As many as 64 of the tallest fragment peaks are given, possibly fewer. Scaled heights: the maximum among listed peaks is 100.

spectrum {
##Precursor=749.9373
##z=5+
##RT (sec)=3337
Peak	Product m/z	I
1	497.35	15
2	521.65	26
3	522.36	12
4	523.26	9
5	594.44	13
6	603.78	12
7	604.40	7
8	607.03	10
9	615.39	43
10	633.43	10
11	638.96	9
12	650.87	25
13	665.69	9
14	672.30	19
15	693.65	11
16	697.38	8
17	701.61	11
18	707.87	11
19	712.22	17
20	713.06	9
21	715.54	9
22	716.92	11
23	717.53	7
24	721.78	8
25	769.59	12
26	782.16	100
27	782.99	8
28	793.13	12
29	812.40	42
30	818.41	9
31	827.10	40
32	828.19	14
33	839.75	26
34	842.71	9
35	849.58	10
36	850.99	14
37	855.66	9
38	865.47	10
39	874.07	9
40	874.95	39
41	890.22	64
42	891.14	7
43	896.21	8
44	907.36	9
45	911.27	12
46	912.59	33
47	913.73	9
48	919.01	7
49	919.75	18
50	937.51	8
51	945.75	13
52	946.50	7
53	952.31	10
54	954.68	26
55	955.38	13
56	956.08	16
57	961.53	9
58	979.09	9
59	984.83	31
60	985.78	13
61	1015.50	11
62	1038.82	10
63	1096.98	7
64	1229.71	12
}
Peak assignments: 782.16 (y_13++), 890.22 (y_15++), 954.68 (y_16++), 594.44 (b_7+), 865.47 (b_10+), 497.35 (b_11++), 769.59 (b_17++), 827.10 (b_18++), 672.30 (y_5-NH3+), 984.83 (b_20++ or y_26+++)
Proposed peptide: ASAGHAVSIAQDDAGADDWETDPDFVNDVSEKEQR
Match confidence: 0.90
Modifications: none
Molecular formula: C156H233N45O63
Theoretical neutral mass: 3744.6412 Da
Precursor mass error: +2.4 ppm
Share of listed intensity explained: 32%
Bonds covered: 8 of 34
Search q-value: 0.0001
From protein: Src substrate cortactin (CTTN, Q14247)
Position in protein: 4-38
Species: Homo sapiens
Neutral mass: 3744.650 Da

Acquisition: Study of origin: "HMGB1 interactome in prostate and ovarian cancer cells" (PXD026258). Source organism: Homo sapiens. Experimental condition: material: cancer cells. The protein sample was treated with trypsin for digestion. These are CID spectra acquired on LTQ Orbitrap Velos. MS2 resolution: low (0.5 m/z tolerance).